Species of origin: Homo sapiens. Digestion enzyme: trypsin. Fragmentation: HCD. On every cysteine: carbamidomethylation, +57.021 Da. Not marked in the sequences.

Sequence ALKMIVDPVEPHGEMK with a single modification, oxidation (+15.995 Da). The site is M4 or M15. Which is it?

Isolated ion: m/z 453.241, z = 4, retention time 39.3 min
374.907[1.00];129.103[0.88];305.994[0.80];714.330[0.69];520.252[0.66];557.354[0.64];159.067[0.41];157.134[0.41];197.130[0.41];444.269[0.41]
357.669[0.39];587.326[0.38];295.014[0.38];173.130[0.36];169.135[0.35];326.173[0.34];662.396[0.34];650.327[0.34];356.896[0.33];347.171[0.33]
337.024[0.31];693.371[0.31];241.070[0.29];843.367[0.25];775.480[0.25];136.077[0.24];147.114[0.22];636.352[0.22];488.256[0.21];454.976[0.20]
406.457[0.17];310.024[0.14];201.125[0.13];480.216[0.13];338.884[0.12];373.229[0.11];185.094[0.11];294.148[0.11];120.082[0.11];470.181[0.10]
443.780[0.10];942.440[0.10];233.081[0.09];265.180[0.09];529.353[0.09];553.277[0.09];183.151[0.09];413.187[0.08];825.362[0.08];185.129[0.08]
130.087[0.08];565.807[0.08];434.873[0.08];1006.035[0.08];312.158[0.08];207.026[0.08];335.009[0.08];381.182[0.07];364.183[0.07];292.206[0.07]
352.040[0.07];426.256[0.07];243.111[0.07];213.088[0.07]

The modification sits at M15, so the peptide is ALKMIVDPVEPHGEM[Oxidation]K. Modification at M15 explains y9²⁺ at 520.252, b5 at 557.354 and y6 at 714.330; modification at M4 does not.

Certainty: 99%
Annotation:
| m/z | ion |
|---|---|
| 129.103 | y1-H2O |
| 130.087 | y1-NH3 |
| 147.114 | y1 |
| 157.134 | a2 |
| 185.129 | b2 |
| 294.148 | y2 |
| 312.158 | VDP internal |
| 326.173 | PVE internal |
| 347.171 | y9³⁺ |
| 357.669 | y6²⁺ |
| 373.229 | LKM internal |
| 413.187 | y7-H2O²⁺ |
| 426.256 | b4-H2O |
| 444.269 | b4 |
| 480.216 | y4 |
| 488.256 | y9-CH4SO²⁺ |
| 520.252 | y9²⁺ |
| 553.277 | y5-CH4SO |
| 557.354 | b5 |
| 650.327 | y6-CH4SO |
| 714.330 | y6 |
| 825.362 | y7-H2O |
| 843.367 | y7 |
| 942.440 | y8 |